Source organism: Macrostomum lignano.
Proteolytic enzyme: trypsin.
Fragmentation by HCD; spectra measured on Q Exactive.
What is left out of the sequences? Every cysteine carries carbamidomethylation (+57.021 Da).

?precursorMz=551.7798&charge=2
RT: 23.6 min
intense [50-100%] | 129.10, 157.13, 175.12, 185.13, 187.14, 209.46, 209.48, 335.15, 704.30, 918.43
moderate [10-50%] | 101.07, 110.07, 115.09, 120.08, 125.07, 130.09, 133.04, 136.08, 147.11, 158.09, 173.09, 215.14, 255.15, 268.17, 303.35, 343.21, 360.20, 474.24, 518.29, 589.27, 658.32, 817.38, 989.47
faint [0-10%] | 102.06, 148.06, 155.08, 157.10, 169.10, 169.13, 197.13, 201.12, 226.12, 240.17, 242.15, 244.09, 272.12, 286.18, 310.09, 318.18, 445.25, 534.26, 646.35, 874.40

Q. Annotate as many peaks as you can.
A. 101.07 [Q immonium] | 157.13 [a2+] | 158.09 [y1-NH3+] | 175.12 [y1+] | 185.13 [b2+] | 268.17 [b3-H2O+] | 286.18 [b3+] | 360.20 [y3+] | 474.24 [y4+] | 589.27 [y5+] | 704.30 [y6+] | 817.38 [y7+] | 918.43 [y8+] | 989.47 [y9+]

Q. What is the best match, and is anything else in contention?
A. LATLDDNGQR
Chance of being right: 0.99

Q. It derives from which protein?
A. Spectrin beta chain (BOX15_Mlig013263g1, A0A267FG89), residues 1229 to 1238 (not unique: other genes encoding it, 5).

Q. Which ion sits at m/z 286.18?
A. The ion b3+ gives the peak at m/z 286.18; it corresponds to the first 3 residues (LAT), charge 1+.

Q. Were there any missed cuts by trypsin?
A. The peptide contains none.